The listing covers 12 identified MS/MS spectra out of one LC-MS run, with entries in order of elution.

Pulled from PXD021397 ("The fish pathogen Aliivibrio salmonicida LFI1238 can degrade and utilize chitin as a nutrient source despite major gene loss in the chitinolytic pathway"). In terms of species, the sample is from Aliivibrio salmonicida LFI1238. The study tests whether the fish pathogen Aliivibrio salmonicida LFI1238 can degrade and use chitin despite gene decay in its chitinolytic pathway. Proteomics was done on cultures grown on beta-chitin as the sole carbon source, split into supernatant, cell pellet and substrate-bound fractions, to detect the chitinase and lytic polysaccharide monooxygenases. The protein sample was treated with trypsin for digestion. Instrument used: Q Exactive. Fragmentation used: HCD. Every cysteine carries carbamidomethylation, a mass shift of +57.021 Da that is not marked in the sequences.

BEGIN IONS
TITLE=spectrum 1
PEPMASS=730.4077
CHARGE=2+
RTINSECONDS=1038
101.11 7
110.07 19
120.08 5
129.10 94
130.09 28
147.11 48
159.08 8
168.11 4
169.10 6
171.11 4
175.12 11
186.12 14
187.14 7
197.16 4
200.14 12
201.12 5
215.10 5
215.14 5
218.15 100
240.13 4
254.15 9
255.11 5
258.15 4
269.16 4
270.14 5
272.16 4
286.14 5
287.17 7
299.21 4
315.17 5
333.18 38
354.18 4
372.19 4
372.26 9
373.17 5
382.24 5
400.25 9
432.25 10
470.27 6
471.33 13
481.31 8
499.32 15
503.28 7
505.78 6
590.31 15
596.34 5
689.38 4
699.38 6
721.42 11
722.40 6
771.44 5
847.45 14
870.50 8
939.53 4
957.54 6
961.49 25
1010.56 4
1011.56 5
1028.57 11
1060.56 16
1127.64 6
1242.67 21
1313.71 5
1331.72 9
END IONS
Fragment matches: {"y1+": 147.11, "y2+": 218.15, "y3+": 333.18, "y4+": 432.25, "y5+": 503.28, "y6+": 590.31, "y7+": 689.38, "y9+": 847.45, "y10+": 961.49, "y11+": 1060.56, "y14+": 1331.72, "b2+": 186.12, "b3+": 287.17, "b4+": 400.25, "b5+": 499.32, "b8+": 771.44, "b9+": 870.50, "b10+": 957.54, "b11+": 1028.57, "b12+": 1127.64, "b13+": 1242.67, "b14+": 1313.71, "y1-H2O+": 129.10, "y1-NH3+": 130.09, "y2-H2O+": 200.14, "y2-NH3+": 201.12, "y3-H2O+": 315.17, "b2-H2O+": 168.11, "b2-NH3+": 169.10, "b3-H2O+": 269.16, "b3-NH3+": 270.14, "b4-H2O+": 382.24, "b5-H2O+": 481.31, "b6-NH3+": 596.34, "b10-H2O+": 939.53, "b10-H2O++": 470.27, "b11-H2O+": 1010.56, "b11-H2O++": 505.78, "a1+": 101.11, "a4+": 372.26, "a5+": 471.33, "int. GT": 159.08, "int. AV": 171.11, "int. TL-CO": 187.14, "int. VD": 215.10, "int. TL": 215.14, "int. GTV-H2O": 240.13, "int. GTL-H2O": 254.15, "int. GTV": 258.15, "int. GTL": 272.16, "int. AVD": 286.14, "int. VNGT": 372.19, "int. SAVD": 373.17, "b11-H2O+ iso1": 1011.56}
Peptide matches:
1) KGTLVNGTVSAVDAK - almost certain

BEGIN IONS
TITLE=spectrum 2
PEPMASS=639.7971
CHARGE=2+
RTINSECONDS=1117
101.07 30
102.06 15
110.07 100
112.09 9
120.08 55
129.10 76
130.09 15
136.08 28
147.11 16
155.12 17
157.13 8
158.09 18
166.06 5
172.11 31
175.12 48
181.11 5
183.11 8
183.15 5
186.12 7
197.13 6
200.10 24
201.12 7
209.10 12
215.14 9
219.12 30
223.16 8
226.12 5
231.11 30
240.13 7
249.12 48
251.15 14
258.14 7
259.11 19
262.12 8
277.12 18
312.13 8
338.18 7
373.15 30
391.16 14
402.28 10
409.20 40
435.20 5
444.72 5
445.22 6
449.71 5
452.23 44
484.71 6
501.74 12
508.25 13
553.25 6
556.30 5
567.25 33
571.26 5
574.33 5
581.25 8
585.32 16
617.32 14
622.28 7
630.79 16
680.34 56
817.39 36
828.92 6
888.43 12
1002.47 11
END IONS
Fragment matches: {"y1+": 175.12, "y2+": 338.18, "y3+": 452.23, "y4+": 567.25, "y5+": 680.34, "y6+": 817.39, "y6++": 409.20, "y7+": 888.43, "y7++": 444.72, "y8+": 1002.47, "y8++": 501.74, "b2+": 277.12, "b3+": 391.16, "y1-NH3+": 158.09, "y3-NH3+": 435.20, "b2-H2O+": 259.11, "b3-H2O+": 373.15, "b5-H2O+": 581.25, "a1+": 102.06, "a2+": 249.12, "parent-H2O++": 630.79, "int. AH-CO": 181.11, "int. AH": 209.10, "int. HL-CO": 223.16, "int. HL": 251.15, "int. FN": 262.12, "immonium H": 110.07, "immonium R-NH3": 112.09, "immonium F": 120.08, "immonium Y": 136.08, "y7++ iso1": 445.22}
Peptide matches:
1) EFNAHLDNYR - almost certain

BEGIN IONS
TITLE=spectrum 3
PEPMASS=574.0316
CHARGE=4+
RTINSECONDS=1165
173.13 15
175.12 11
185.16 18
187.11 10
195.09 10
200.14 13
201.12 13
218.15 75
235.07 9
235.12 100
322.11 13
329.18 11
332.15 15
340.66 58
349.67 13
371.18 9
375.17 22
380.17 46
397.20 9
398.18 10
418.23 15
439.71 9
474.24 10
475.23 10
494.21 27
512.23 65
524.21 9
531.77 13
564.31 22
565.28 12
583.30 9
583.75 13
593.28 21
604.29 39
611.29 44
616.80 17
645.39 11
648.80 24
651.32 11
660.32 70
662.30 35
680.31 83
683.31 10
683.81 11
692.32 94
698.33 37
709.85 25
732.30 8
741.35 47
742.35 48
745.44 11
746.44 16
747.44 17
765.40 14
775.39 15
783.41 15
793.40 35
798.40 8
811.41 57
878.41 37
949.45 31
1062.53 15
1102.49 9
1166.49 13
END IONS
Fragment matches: {"y2+": 218.15, "y4+": 418.23, "y6+": 604.29, "y7+": 741.35, "y7++": 371.18, "y8+": 878.41, "y8++": 439.71, "y9+": 949.45, "y9++": 475.23, "y10+": 1062.53, "y10++": 531.77, "y12++": 648.80, "y13++": 692.32, "y15++": 798.40, "b2+": 235.12, "b3+": 398.18, "b4+": 512.23, "b5+": 611.29, "b6+": 698.33, "b6++": 349.67, "b7+": 811.41, "y2-H2O+": 200.14, "y2-NH3+": 201.12, "y3-H2O+": 329.18, "y12-CH4SO++": 616.80, "y13-CH4SO++": 660.32, "y13-H2O++": 683.31, "b3-H2O+": 380.17, "b4-H2O+": 494.21, "b5-H2O+": 593.28, "b6-H2O+": 680.31, "b6-H2O++": 340.66, "b7-H2O+": 793.40, "b7-H2O++": 397.20, "a5+": 583.30, "a7+": 783.41, "int. VS": 187.11, "int. HG": 195.09, "int. SM[+15.9949]": 235.07, "int. SSM[+15.9949]": 322.11, "int. HHG": 332.15, "int. PYN": 375.17, "int. PYNV": 474.24, "y13-H2O++ iso1": 683.81}
Peptide matches:
1) HPYNVSLVSSM[+15.9949]IAHHGEAEAK - almost certain

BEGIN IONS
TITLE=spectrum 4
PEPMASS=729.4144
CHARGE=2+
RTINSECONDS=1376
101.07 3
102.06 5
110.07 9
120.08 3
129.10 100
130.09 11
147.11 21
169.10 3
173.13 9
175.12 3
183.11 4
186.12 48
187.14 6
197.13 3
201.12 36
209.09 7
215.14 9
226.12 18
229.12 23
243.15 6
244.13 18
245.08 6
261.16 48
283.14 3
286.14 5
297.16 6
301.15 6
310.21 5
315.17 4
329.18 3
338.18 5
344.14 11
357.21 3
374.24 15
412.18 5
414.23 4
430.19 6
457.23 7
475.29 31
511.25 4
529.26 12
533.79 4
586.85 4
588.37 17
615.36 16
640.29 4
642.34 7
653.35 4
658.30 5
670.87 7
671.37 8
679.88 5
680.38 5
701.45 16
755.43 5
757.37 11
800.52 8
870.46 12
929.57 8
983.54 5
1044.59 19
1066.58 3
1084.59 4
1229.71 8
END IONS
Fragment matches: {"y1+": 147.11, "y2+": 261.16, "y3+": 374.24, "y4+": 475.29, "y5+": 588.37, "y6+": 701.45, "y7+": 800.52, "y8+": 929.57, "y9+": 1044.59, "y10++": 586.85, "y11+": 1229.71, "y11++": 615.36, "y12++": 679.88, "b2+": 229.12, "b3+": 286.14, "b4+": 414.23, "b5+": 529.26, "b6+": 658.30, "b7+": 757.37, "b8+": 870.46, "b9+": 983.54, "b10+": 1084.59, "y1-H2O+": 129.10, "y1-NH3+": 130.09, "y2-H2O+": 243.15, "y2-NH3+": 244.13, "y3-NH3+": 357.21, "y12-H2O++": 670.87, "b5-H2O+": 511.25, "b6-H2O+": 640.29, "b10-H2O+": 1066.58, "b10-H2O++": 533.79, "a2+": 201.12, "int. GK": 186.12, "int. IT-CO": 187.14, "int. IT-H2O": 197.13, "int. IT": 215.14, "int. DE": 245.08, "int. EGK-H2O": 297.16, "int. GKD": 301.15, "int. EGK": 315.17, "int. TLN": 329.18, "int. DEV": 344.14, "int. EGKD": 430.19, "int. DEVI": 457.23, "immonium E": 102.06, "y12-H2O++ iso1": 671.37, "y12++ iso1": 680.38}
Peptide matches:
1) VEGKDEVIITLNK - almost certain

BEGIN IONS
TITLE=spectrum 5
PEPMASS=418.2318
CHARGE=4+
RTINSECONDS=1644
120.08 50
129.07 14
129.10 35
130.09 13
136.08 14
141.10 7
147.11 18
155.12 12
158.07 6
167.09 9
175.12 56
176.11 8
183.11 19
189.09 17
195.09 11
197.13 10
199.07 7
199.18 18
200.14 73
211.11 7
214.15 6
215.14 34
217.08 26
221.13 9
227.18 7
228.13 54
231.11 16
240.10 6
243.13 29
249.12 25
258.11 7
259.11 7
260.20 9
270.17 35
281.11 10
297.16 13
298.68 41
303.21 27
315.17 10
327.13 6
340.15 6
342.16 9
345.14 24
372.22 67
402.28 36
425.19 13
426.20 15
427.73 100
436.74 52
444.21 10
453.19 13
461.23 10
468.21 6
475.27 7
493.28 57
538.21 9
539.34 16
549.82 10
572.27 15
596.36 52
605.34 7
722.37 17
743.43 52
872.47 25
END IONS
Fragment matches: {"y1+": 175.12, "y2+": 303.21, "y3+": 402.28, "y4+": 539.34, "y4++": 270.17, "y5+": 596.36, "y5++": 298.68, "y6+": 743.43, "y6++": 372.22, "y7+": 872.47, "y7++": 436.74, "y8++": 493.28, "y9++": 549.82, "b2+": 228.13, "b3+": 315.17, "b4+": 444.21, "b5+": 572.27, "y7-H2O++": 427.73, "y10-NH3++": 605.34, "b2-NH3+": 211.11, "b3-H2O+": 297.16, "b4-H2O+": 426.20, "a2+": 200.14, "int. GH-CO": 167.09, "int. SE-CO": 189.09, "int. GH": 195.09, "int. SE-H2O": 199.07, "int. II-CO": 199.18, "int. IE-CO": 215.14, "int. SE": 217.08, "int. II": 227.18, "int. EQ-H2O": 240.10, "int. IE": 243.13, "int. EQ": 258.11, "int. SEQ-H2O": 327.13, "int. FGH": 342.16, "int. SEQ": 345.14, "immonium F": 120.08}
Peptide matches:
1) NLSEQIIEFGHVKR - almost certain

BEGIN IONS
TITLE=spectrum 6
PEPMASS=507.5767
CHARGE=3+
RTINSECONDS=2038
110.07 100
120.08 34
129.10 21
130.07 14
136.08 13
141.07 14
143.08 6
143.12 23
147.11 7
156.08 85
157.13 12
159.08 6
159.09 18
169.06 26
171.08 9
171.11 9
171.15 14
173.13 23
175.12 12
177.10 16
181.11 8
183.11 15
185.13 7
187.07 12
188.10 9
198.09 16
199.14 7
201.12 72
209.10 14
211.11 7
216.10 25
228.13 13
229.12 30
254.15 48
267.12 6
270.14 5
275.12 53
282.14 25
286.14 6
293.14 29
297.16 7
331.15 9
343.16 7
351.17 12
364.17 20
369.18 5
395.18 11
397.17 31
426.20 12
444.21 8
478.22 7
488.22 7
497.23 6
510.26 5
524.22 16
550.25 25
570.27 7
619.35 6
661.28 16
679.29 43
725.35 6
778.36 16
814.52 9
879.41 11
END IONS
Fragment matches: {"y1+": 156.08, "y2+": 293.14, "y3+": 364.17, "y4+": 550.25, "y5+": 679.29, "y6+": 778.36, "y7+": 879.41, "y8++": 497.23, "b2+": 187.07, "y2-H2O+": 275.12, "y5-H2O+": 661.28, "y5-H2O++": 331.15, "y8-H2O++": 488.22, "b2-H2O+": 169.06, "b3-H2O+": 282.14, "b4-H2O+": 397.17, "b5-H2O+": 510.26, "b7-H2O+": 725.35, "a2+": 159.08, "int. GI-CO": 143.12, "int. GI": 171.11, "int. TV-CO": 173.13, "int. AH-CO": 181.11, "int. TV-H2O": 183.11, "int. NT-CO": 188.10, "int. NT-H2O": 198.09, "int. TV": 201.12, "int. AH": 209.10, "int. NT": 216.10, "int. LN": 228.13, "int. ID": 229.12, "int. GID": 286.14, "int. DLN": 343.16, "int. WAH": 395.18, "int. DLNT": 444.21, "int. EWAH": 524.22, "immonium H": 110.07, "immonium W": 159.09}
Peptide matches:
1) EGIDLNTVEWAHH - almost certain

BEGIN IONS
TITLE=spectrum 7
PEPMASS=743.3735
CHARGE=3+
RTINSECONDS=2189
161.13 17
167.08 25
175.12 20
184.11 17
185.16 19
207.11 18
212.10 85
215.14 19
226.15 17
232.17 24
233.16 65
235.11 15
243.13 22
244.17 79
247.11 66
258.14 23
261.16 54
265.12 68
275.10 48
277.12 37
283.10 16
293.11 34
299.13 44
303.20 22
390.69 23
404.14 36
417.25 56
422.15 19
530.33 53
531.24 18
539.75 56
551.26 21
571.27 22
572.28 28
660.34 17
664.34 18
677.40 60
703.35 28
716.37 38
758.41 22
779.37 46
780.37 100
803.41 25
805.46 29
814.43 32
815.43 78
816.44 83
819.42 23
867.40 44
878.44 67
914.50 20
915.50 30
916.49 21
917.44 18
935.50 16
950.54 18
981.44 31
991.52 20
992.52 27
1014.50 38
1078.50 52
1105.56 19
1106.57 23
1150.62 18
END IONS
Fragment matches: {"y6+": 780.37, "y6++": 390.69, "y7+": 867.40, "y8+": 981.44, "y9+": 1078.50, "y9++": 539.75, "b2+": 261.16, "b8+": 950.54, "y2-NH3+": 258.14, "y6-CH4SO+": 716.37, "y7-CH4SO+": 803.41, "y9-CH4SO+": 1014.50, "y9-NH3++": 531.24, "a2+": 233.16, "int. PNS": 299.13}
Peptide matches:
1) IFLKDVSFEAPNSPNM[+15.9949]FQK - highly likely

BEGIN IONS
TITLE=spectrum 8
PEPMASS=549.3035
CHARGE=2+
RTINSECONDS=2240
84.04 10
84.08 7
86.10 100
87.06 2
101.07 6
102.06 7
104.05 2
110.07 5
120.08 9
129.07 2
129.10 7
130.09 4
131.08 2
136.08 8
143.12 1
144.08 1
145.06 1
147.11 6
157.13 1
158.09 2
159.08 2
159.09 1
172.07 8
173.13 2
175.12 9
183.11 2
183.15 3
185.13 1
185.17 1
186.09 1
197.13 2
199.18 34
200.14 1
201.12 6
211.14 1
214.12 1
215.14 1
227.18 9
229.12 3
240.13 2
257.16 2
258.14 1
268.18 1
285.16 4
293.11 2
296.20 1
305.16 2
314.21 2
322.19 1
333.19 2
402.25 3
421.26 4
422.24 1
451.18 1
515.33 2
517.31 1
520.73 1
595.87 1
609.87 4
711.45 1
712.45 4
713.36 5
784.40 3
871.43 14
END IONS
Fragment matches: {"y1+": 175.12, "y2+": 322.19, "y3+": 421.26, "y5+": 713.36, "y6+": 784.40, "y7+": 871.43, "b2+": 227.18, "b3+": 314.21, "y1-NH3+": 158.09, "y2-NH3+": 305.16, "b3-H2O+": 296.20, "a2+": 199.18, "int. SA-CO": 131.08, "int. SA": 159.08, "int. LS-CO": 173.13, "int. LS-H2O": 183.11, "int. LS": 201.12, "int. EV": 229.12, "int. YE": 293.11, "int. SAYE": 451.18, "immonium E-H2O": 84.04, "immonium L/I": 86.10, "immonium E": 102.06, "immonium F": 120.08, "immonium Y": 136.08}
Peptide matches:
1) LLSAYEVFR - almost certain

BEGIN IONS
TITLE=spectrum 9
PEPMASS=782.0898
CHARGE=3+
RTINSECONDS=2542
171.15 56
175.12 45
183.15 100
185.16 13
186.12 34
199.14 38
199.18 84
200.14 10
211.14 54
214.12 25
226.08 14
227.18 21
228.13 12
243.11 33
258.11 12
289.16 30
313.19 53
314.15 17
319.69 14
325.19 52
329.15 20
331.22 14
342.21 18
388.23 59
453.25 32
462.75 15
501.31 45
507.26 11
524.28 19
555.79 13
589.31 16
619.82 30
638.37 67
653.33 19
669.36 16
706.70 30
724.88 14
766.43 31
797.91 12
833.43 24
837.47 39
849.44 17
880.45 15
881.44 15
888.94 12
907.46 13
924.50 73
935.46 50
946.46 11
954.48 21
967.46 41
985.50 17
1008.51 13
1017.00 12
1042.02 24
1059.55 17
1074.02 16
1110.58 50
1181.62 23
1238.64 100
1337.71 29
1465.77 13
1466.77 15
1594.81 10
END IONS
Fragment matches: {"y1+": 175.12, "y2+": 289.16, "y3+": 388.23, "y4+": 501.31, "y5+": 638.37, "y5++": 319.69, "y6+": 766.43, "y7+": 837.47, "y8+": 924.50, "y8++": 462.75, "y9+": 1110.58, "y9++": 555.79, "y10+": 1181.62, "y11+": 1238.64, "y11++": 619.82, "y12+": 1337.71, "y12++": 669.36, "y13+": 1465.77, "y14+": 1594.81, "y14++": 797.91, "y15++": 833.43, "y17++": 954.48, "y19++": 1059.55, "y19+++": 706.70, "b2+": 227.18, "y13-NH3++": 724.88, "y16-NH3++": 888.94, "a2+": 199.18, "int. IP-CO": 183.15, "int. VN-CO": 186.12, "int. LN-CO": 200.14, "int. IP": 211.14, "int. VN": 214.12, "int. LN": 228.13, "int. NQ": 243.11, "int. EQ": 258.11, "int. NQA": 314.15, "int. PLN": 325.19, "int. QAE": 329.15, "int. PLNQ": 453.25, "int. PLNQA": 524.28, "int. PLNQAE": 653.33, "y13+ iso1": 1466.77}
Peptide matches:
1) LIPLNQAEQVGAWSAQHIVNR - almost certain

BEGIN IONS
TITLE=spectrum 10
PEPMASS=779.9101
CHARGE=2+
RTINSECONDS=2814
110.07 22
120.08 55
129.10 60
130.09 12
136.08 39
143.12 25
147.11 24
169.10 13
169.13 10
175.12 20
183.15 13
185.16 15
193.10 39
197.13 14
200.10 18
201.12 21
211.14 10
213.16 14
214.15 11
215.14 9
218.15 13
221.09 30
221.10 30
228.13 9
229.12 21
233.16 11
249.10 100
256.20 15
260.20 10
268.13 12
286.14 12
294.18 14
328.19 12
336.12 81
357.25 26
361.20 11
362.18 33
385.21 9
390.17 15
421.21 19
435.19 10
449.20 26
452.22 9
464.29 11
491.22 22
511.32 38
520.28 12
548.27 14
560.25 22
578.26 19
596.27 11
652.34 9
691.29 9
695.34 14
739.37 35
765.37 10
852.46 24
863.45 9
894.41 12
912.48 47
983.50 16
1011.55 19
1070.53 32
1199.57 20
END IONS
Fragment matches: {"y1+": 147.11, "y2+": 218.15, "y4+": 464.29, "y8+": 912.48, "y9+": 1011.55, "b2+": 221.09, "b3+": 336.12, "b4+": 449.20, "b5+": 548.27, "y1-H2O+": 129.10, "y1-NH3+": 130.09, "y2-NH3+": 201.12, "a2+": 193.10, "a4+": 421.21, "a5+": 520.28, "int. PST-H2O": 268.13, "int. PST": 286.14, "int. DLV": 328.19, "int. VPST": 385.21, "int. PSTYF": 596.27, "int. PSTYFV": 695.34, "immonium F": 120.08, "immonium Y": 136.08}
Peptide matches:
1) GYDLVVPSTYFVAK - almost certain

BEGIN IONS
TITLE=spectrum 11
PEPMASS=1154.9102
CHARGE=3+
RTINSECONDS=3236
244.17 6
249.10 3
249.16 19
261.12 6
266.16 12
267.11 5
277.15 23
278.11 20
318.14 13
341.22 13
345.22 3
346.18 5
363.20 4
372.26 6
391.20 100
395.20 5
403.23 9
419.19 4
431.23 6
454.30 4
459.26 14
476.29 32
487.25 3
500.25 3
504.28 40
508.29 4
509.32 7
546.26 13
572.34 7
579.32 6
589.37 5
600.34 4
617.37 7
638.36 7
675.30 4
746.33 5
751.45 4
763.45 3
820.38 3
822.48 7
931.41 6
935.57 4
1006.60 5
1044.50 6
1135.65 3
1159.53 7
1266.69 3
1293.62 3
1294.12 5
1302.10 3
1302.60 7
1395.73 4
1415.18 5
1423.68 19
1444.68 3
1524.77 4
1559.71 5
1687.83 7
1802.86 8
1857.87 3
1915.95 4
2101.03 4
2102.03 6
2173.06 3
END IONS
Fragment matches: {"y2+": 244.17, "y3+": 372.26, "y4+": 509.32, "y5+": 638.36, "y6+": 751.45, "y7+": 822.48, "y8+": 935.57, "y9+": 1006.60, "y10+": 1135.65, "y11+": 1266.69, "y12+": 1395.73, "y13+": 1524.77, "y14+": 1687.83, "y15+": 1802.86, "y16+": 1915.95, "y18+": 2101.03, "y23++": 1293.62, "y25++": 1423.68, "b2+": 277.15, "b3+": 391.20, "b4+": 504.28, "b5+": 617.37, "y7-NH3++": 403.23, "y25-NH3++": 1415.18, "b4-NH3+": 487.25, "b5-NH3+": 600.34, "a2+": 249.16, "a3+": 363.20, "a4+": 476.29, "a5+": 589.37, "int. EH-H2O": 249.10, "int. PY": 261.12, "int. HK": 266.16, "int. EH": 267.11, "int. YN": 278.11, "int. PYG": 318.14, "int. NII": 341.22, "int. EHK": 395.20, "int. IPYG": 431.23, "int. IEHK": 508.29, "int. PYGID": 546.26, "int. PYGIDE": 675.30, "y23++ iso1": 1294.12, "y18+ iso1": 2102.03}
Peptide matches:
1) LYNIIPYGIDEAGQIDYEEMEALAIEHKPK - almost certain

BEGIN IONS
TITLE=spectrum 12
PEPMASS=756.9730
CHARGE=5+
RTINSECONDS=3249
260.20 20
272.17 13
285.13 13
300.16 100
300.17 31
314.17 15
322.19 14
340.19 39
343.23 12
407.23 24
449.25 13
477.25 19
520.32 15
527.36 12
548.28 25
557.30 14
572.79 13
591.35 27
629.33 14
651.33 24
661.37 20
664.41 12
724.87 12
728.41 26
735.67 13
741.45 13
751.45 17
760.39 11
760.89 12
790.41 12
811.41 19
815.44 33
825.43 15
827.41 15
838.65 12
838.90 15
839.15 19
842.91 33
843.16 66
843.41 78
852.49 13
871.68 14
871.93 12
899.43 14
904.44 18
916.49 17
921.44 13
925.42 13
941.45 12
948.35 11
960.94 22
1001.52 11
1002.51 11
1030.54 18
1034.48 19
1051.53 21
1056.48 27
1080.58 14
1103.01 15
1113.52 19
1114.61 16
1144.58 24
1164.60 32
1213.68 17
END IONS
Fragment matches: {"y2+": 260.20, "y3+": 407.23, "y4+": 520.32, "y5+": 591.35, "y6+": 728.41, "y7+": 815.44, "y8+": 916.49, "y9+": 1030.54, "y10+": 1144.58, "y10++": 572.79, "y11++": 629.33, "y16++": 925.42, "y17++": 960.94, "y18++": 1034.48, "y19++": 1103.01, "y19+++": 735.67, "b3+": 300.16, "y3-CH4SO+": 343.23, "y5-CH4SO+": 527.36, "y6-CH4SO+": 664.41, "y7-CH4SO+": 751.45, "y8-CH4SO+": 852.49, "y10-CH4SO+": 1080.58, "int. AEL": 314.17, "int. LHA": 322.19, "int. ELP": 340.19, "int. PELH": 477.25, "int. PELHA": 548.28, "int. PELHAI": 661.37}
Peptide matches:
1) VAELPELHAINEFIHFACTSEDINNTSHALM[+15.9949]LK - highly likely